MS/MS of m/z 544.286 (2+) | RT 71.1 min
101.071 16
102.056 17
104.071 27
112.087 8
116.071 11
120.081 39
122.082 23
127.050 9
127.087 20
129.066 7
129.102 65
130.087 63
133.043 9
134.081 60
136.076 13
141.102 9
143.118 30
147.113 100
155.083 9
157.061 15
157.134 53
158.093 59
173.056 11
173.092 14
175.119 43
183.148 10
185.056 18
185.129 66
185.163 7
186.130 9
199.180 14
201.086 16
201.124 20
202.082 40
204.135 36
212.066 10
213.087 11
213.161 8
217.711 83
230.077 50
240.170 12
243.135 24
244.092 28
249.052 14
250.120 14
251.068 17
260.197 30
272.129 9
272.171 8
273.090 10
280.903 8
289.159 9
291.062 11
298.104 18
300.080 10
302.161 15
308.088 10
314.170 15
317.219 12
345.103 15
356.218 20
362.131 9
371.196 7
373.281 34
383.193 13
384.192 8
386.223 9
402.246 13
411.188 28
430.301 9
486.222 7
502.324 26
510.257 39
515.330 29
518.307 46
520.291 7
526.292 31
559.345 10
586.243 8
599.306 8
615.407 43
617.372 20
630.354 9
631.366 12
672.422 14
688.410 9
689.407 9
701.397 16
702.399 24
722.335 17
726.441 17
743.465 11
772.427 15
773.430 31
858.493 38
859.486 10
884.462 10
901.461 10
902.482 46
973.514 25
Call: [Carbamidomethyl]-GDDQLELIK (0.60); GD[Carbamidomethyl]DQLELIK (0.25); none of these (0.15)
The site of the modification is ambiguous.
Measured neutral mass: 1086.557 Da
Peak labels under the best match:
101.071: imm Q
102.056: imm E
129.102: y1-H2O
130.087: y1-NH3
147.113: y1
202.082: a2
212.066: b2-H2O
230.077: b2
260.197: y2
345.103: b3
356.218: internal LEL
373.281: y3
486.222: internal DQLE
502.324: y4
586.243: b5
615.407: y5
726.441: y6-NH3
743.465: y6
858.493: y7
973.514: y8

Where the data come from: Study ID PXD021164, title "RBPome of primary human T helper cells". Organism: Homo sapiens. Recorded for this sample: material: CD4+ T helper cells (TH0 culture); treatment: UV crosslinking; extract: oligo-dT RNA interactome capture eluate, RNase treated. Digestion of the proteins employed trypsin. Acquisition details: instrument Q Exactive HF, fragmentation HCD.